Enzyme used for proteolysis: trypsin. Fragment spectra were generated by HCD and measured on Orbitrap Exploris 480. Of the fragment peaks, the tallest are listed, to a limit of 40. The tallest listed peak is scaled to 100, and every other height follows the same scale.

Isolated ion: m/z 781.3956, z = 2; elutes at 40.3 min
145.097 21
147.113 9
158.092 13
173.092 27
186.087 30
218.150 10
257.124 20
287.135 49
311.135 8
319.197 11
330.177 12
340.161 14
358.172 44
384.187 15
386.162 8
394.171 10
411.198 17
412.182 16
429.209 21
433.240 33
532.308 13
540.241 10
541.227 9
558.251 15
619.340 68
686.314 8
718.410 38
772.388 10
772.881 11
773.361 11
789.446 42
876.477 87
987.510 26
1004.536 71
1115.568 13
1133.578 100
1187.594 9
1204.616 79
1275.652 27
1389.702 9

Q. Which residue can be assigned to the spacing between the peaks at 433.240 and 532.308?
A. The step is 99.068; valine (V) has residue mass 99.068 and matches it.

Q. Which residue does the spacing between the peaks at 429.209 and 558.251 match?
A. The observed gap, 129.042, agrees with the residue mass of glutamate (E), 129.043.

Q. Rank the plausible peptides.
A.
1. TANAAEQSAVSVNTAK - almost certain, 99%

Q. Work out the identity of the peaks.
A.
1133.58 y11
876.48 y9
1204.62 y12
1004.54 y10
619.34 y6
287.14 b3
358.17 b4
789.45 y8
718.41 y7
433.24 y4
186.09 int AN
173.09 b2
1275.65 y13
987.51 y10-NH3
429.21 b5
145.10 a2
257.12 int ANA
411.20 b5-H2O
412.18 b5-NH3
558.25 b6
340.16 b4-H2O
532.31 y5
1115.57 y11-H2O
158.09 int AN-CO
330.18 a4
772.88 p-NH3²⁺
319.20 y3
540.24 b6-H2O
218.15 y2
772.39 p-H2O²⁺
541.23 b6-NH3
1187.59 y12-NH3
147.11 y1
1389.70 y14
686.31 b7

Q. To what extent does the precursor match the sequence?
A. The computed m/z is 781.3945; the error is therefore +1.5 ppm.

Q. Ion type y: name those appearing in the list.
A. y1, y2, y3, y4, y5, y6, y7, y8, y9, y10, y11, y12, y13 and y14.

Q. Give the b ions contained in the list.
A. b2, b3, b4, b5, b6 and b7.